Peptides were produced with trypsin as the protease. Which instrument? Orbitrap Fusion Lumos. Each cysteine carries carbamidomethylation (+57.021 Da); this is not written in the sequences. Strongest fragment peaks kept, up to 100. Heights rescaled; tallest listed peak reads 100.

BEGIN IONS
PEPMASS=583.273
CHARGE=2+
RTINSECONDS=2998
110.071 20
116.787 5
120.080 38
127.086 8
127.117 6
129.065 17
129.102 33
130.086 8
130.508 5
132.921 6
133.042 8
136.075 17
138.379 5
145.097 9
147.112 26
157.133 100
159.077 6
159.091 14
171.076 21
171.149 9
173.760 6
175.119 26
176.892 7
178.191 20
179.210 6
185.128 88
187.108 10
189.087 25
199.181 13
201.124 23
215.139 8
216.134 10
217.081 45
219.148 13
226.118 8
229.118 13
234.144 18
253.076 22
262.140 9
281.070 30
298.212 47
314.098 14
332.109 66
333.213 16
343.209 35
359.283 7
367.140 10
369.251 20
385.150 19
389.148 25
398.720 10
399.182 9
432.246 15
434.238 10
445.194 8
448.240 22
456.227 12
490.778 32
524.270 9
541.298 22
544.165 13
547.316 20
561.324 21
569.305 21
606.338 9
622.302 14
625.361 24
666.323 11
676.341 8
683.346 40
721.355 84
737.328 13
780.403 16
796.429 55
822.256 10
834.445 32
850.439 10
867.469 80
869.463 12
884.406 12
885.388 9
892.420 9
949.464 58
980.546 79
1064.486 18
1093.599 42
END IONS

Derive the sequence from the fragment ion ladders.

The neutral mass is 1164.531 Da for the 2+ precursor at m/z 583.273.

y series | from C-terminus | start H2O + H+ (19.018):
y1 147.112: +128.094 = K
y2 234.144: +87.032 = S
y3 333.213: +99.069 = V
y4 448.240: +115.027 = D
y5 561.324: +113.084 = L/I
y6 721.355: +160.031 = C(+57.02)
y7 834.445: +113.090 = L/I
y8 949.464: +115.019 = D
y9 1064.486: +115.022 = D
MH+ minus the last y ion: 101.05 = T

Here is the b series, read from the N-terminus and starting from a proton (1.007):
b2 217.081: +216.074 = a gap that fits D + T, or E + S (order open)
b3 332.109: +115.028 = D
b4 445.194: +113.085 = L/I

The peptide assignment is TDDLCLDVSK, for which the calculated mass is 1164.533 Da. The ladders do not distinguish L from I.

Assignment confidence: confident
Peak identities:
147.112  y1 +K
234.144  y2 +S
333.213  y3 +V
448.240  y4 +D
561.324  y5 +L
721.355  y6 +C
834.445  y7 +L
949.464  y8 +D
1064.486  y9 +D
217.081  b2 +TD
332.109  b3 +D
445.194  b4 +L
129.102  y1-H2O
130.086  y1-NH3
216.134  y2-H2O
314.098  b3-H2O
189.087  a2
389.148  int. DLC
133.042  imm. C(cam)
Likely co-fragmented peptide: ALLALNHGLDK [z=2] - b2 185.128, y2 262.140, b3 298.212, b4 369.251, y4 432.246, y5 569.305, y6 683.346, y7 796.429, y8 867.469, y9 980.546